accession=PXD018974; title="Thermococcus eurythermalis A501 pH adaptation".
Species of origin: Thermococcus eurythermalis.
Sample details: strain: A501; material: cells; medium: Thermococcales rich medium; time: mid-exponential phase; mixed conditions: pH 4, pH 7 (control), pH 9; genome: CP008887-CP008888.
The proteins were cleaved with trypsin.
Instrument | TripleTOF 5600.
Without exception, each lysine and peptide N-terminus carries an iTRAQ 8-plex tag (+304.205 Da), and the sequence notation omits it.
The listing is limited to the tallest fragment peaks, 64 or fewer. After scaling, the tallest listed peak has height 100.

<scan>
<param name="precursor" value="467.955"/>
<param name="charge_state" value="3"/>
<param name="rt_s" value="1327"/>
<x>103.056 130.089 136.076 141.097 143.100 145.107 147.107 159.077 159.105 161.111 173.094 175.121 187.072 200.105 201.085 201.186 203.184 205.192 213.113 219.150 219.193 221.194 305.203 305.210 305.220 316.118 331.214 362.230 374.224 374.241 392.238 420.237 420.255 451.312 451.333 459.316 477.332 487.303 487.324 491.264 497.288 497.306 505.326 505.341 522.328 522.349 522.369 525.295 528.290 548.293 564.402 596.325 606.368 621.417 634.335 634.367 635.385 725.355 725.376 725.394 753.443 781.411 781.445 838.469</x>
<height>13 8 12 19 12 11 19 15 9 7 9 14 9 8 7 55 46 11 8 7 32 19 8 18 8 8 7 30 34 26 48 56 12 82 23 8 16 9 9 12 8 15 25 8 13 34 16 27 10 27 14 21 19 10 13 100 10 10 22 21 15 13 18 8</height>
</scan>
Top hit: SLEFVAK [confident, 99%]
Modifications: only the fixed ones | Formula: C51[13C]14H108N14[15N]2O17 | Matched intensity: 33% | Cleavages seen: 6 of 6 | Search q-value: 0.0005 | Protein's organism: Thermococcus eurythermalis | Residues the ladder does not order: none
Explained peaks: 451.312 y1+ | 522.349 y2+ | 621.417 y3+ | 392.238 b1+ | 505.326 b2+ | 634.367 b3+ | 781.445 b4+ | 497.306 y6-NH3++ | 487.324 b2-H2O+ | 477.332 a2+ | 606.368 a3+ | 753.443 a4+ | 305.210 intact tag